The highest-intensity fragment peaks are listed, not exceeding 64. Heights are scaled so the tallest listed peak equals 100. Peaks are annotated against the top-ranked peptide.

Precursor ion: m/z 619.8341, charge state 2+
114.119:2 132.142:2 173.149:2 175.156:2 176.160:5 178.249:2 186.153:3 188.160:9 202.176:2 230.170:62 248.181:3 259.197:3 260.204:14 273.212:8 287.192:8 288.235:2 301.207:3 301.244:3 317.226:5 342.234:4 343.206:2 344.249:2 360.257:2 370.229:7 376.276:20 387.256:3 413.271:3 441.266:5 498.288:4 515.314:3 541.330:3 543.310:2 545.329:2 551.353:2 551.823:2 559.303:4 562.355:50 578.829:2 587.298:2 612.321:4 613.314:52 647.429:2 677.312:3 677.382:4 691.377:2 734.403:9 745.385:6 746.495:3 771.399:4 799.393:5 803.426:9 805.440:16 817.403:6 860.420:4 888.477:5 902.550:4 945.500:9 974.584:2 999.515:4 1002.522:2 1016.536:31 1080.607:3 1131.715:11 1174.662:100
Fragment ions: tag ion at 230.170 | a1 at 259.197 | b1 at 287.192 | b2-CH4SO at 370.229 | y1 at 376.276 | b3-CH4SO at 441.266 | b4-CH4SO at 498.288 | y2-NH3 at 545.329 | y2 at 562.355 | b5-CH4SO at 613.314 | b5 at 677.312 | y3 at 677.382 | y4 at 734.403 | b6-CH4SO at 799.393 | y5 at 805.440 | y6-CH4SO at 888.477
Best hit: [+229.1629]-GM[+15.9949]AGDWK[+229.1629]
Assignment confidence: 99%
Formula: C49[13C]8H89N11[15N]2O15S
Mass error: +0.5 ppm
Intensity explained: 45%
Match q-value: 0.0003
Neutral mass: 1237.654 Da
Order not fixed by the main ion series: none

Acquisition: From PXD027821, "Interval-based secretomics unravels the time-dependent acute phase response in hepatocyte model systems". The sample analysed here came from Homo sapiens. Conditions of this sample: material: secretome (cell culture supernatant). Proteolytic enzyme: trypsin. Spectrometer: Q Exactive.